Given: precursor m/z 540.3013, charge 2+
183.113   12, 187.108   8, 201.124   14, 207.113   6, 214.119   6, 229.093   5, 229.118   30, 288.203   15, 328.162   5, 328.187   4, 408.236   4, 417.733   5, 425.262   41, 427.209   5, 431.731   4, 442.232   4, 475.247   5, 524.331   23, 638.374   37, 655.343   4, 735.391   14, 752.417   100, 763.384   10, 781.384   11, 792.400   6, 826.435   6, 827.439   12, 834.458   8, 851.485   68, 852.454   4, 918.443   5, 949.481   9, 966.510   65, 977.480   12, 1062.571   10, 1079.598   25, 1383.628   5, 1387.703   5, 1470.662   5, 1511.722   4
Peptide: LDVNNVHIR [confident]
Modifications: none; Elemental formula: C46H78N16O14; Calculated monoisotopic mass: 1078.5883 Da; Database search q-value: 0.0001; Protein: General transcriptional corepressor CYC8 (CYC8, P14922); Position in protein: 394-402; Species: Saccharomyces cerevisiae; Neutral mass: 1078.588 Da; Residues the ladder does not order: I8-R9
Fragment assignments: 752.417 = y6, 851.485 = y7, 966.510 = y8, 425.262 = y3, 638.374 = y5, 229.118 = b2, 1079.598 = parent, 524.331 = y4, 288.203 = y2, 735.391 = y6-NH3, 201.124 = a2, 949.481 = y8-NH3, 834.458 = y7-NH3, 214.119 = int VN, 792.400 = b7, 417.733 = y7-NH3²⁺, 229.093 = int NN, 475.247 = y8-NH3²⁺, 328.162 = int VNN, 655.343 = b6, 328.187 = b3, 408.236 = y3-NH3, 442.232 = b4

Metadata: The sample derives from Saccharomyces cerevisiae. Sample details: material: affinity pull-down eluate. The sample was digested using trypsin. Instrument: Orbitrap Fusion Lumos. Multiply charged fragments may be listed at their singly charged m/z, since the data were charge-deconvoluted.